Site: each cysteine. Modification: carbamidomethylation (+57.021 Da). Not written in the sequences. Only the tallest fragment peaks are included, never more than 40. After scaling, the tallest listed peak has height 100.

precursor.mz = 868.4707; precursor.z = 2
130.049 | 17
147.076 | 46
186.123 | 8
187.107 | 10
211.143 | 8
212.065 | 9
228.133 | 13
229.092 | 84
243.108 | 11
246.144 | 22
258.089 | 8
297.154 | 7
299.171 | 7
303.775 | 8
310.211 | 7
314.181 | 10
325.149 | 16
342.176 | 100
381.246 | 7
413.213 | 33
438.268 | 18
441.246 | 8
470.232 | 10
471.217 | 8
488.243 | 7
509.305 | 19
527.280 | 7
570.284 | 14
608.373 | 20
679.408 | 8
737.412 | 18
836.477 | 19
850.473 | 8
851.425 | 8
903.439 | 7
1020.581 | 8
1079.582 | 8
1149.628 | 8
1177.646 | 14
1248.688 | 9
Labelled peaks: 130.049 y1-NH3, 147.076 y1, 211.143 internal-PI, 212.065 b2-NH3, 228.133 y2-H2O, 229.092 b2, 243.108 internal-QN, 246.144 y2, 299.171 internal-NIA, 310.211 internal-PIV, 314.181 a3, 325.149 b3-NH3, 342.176 b3, 381.246 internal-APIV, 413.213 b4, 438.268 internal-PIVQ, 441.246 internal-VQNV, 470.232 y4-H2O, 471.217 y4-NH3, 488.243 y4, 509.305 internal-PIVQA, 570.284 y5-NH3, 608.373 internal-PIVQAV, 850.473 b8, 1020.581 b10, 1149.628 b11, 1248.688 b12
Assignment: NNIAPIVQAVEVQNVQ [0.99]
Mods: none | Theoretical neutral mass: 1734.9264 Da | Mass error: +0.2 ppm | Bonds covered: 9 of 15 | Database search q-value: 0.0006 | Protein: GRIP and coiled-coil domain-containing protein 2-like (LOC116301995, A0A6P8IJG5) | Position in protein: 1382-1397 | Residues whose order the peaks leave open: P5-Q8, A9-V10, Q13-N14

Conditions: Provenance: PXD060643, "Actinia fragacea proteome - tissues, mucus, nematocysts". Sample species: Actinia fragacea. The sample: extract: SDT buffer protein extract, trypsin digest. Peptides were produced with trypsin as the protease. Run on Q Exactive HF, fragmented with HCD.